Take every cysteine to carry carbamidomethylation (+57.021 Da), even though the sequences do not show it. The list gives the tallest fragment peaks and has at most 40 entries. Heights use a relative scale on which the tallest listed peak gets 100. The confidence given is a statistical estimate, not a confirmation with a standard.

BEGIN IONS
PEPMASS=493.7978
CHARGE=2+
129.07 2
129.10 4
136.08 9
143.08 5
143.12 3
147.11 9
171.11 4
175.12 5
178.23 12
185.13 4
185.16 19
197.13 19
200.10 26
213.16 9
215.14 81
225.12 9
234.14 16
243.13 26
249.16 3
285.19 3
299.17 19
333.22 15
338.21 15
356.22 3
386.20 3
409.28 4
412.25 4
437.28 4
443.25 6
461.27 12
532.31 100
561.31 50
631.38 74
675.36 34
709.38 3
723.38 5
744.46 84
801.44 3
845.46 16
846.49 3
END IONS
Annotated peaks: {"129.10": "y1-H2O", "143.12": "int(VA-CO)", "147.11": "y1", "171.11": "int(VA)", "185.16": "int(LV-CO)", "200.10": "int(AQ)", "213.16": "int(LV)", "215.14": "a2", "225.12": "b2-H2O", "234.14": "y2", "243.13": "b2", "299.17": "int(VAQ)", "333.22": "y3", "338.21": "b3-H2O", "356.22": "b3", "386.20": "int(AQVS)", "412.25": "int(LVAQ)", "437.28": "b4-H2O", "461.27": "y4", "532.31": "y5", "631.38": "y6", "744.46": "y7"}
Suggested sequence: EILVAQVSK [0.99]
Elemental formula: C44H79N11O14 | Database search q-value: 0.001 | Source protein: Patj homolog (LOC113504802, A0A7E5WQZ3) | Protein positions: 394-402 | Neutral mass: 985.581 Da | Order not shown by the fragments: E1-I2

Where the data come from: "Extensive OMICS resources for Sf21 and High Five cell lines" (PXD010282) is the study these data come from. Species in the dataset: Spodoptera frugiperda and Trichoplusia ni. Sample conditions: strain: High Five; material: cells; extract: tryptic peptides, high pH reversed-phase prefractionated; method: MaxQuant Andromeda peak list, HCD FTMS. Digestion enzyme: trypsin. Note that fragments of known charge are reported as if singly charged.